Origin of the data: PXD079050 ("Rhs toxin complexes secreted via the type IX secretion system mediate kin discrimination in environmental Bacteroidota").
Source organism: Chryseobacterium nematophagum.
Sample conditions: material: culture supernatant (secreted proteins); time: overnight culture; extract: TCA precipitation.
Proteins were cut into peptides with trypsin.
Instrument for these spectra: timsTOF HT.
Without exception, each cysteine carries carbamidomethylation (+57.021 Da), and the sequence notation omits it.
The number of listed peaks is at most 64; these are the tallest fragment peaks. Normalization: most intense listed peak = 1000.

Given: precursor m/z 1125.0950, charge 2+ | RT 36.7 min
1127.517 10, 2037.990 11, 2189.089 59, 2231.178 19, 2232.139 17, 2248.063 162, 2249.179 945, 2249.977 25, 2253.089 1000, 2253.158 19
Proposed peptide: KGTQYVVQDLGIIKDDASNGK
Probability: 0.60
Other contenders: something else (confidence 0.40)
Observed mass: 2248.175 Da
Peak annotations: 2249.18 = parent